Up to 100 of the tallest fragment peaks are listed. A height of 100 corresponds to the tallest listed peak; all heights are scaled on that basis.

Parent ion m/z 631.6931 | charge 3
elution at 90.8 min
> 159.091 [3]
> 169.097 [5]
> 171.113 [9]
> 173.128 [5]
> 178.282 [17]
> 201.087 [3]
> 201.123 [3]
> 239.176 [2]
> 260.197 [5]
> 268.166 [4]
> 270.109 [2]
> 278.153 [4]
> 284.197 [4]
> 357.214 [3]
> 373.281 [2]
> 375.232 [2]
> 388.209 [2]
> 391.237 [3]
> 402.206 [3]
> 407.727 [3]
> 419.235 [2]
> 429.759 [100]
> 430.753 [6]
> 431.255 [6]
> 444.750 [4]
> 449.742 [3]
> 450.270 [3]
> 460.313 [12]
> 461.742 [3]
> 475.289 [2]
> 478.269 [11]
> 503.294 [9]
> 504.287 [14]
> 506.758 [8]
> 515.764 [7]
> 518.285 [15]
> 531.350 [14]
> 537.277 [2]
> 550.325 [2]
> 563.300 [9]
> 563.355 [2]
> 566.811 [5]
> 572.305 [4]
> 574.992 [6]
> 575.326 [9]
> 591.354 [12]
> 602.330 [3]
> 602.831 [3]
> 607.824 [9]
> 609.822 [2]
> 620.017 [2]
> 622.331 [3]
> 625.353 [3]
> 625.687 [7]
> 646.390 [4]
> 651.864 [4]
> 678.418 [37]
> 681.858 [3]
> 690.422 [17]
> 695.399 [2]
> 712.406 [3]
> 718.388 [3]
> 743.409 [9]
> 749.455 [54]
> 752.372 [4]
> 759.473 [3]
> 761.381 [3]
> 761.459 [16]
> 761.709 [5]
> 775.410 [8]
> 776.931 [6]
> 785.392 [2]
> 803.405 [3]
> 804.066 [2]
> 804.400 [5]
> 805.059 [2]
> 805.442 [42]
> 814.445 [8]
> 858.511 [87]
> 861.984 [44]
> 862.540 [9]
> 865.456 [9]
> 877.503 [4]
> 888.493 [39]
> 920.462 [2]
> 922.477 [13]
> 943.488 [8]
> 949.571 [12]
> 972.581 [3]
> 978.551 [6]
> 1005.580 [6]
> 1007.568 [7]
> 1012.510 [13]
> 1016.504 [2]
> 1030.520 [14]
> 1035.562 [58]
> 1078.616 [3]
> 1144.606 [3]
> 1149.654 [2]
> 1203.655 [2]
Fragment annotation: [(278.153, "y2 +MK"), (391.237, "y3 +L"), (478.269, "y4 +S"), (591.354, "y5 +L"), (690.422, "y6 +V"), (761.459, "y7 +A"), (858.511, "y8 +P"), (429.759, "y8^2"), (1005.580, "y9 +F"), (503.294, "y9^2"), (695.399, "y12^2 +RDI"), (776.931, "y13^2 +Y"), (805.442, "y14^2 +G"), (861.984, "y15^2 +I"), (574.992, "y15^3"), (171.113, "b2 +GI"), (284.197, "b3 +I"), (504.287, "b5 +GY"), (775.410, "b7 +RD"), (388.209, "b7^2"), (888.493, "b8 +I"), (444.750, "b8^2"), (1035.562, "b9 +F"), (518.285, "b9^2"), (566.811, "b10^2 +P"), (1203.655, "b11 +A"), (602.330, "b11^2"), (651.864, "b12^2 +V"), (743.409, "b14-17^2"), (1007.568, "a9"), (625.687, "prec-18^3"), (169.097, "int PA"), (173.128, "int LS-28"), (201.123, "int LS"), (268.166, "int PAV"), (575.326, "y15^3 13C"), (602.831, "b11^2 13C")]
Likeliest peptide: GIIGYRDIFPAVLSLMK
Match probability: 99%
Modifications: none | Bond coverage: 13 of 16 | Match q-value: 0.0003 | Protein: (R,R)-butanediol dehydrogenase (bdhA, O34788) | Position in protein: 289-305 | Species: Bacillus subtilis

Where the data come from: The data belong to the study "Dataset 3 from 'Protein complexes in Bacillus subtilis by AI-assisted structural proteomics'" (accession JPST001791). Source organism: Bacillus subtilis subsp. subtilis str. 168. Conditions of this sample: strain: 168; material: cells, soluble proteome; treatment: in-cell crosslinking with DSSO; extract: crosslinked peptides enriched by cation exchange and size exclusion chromatography. Protein cleavage by trypsin. Recorded on Orbitrap Fusion Lumos.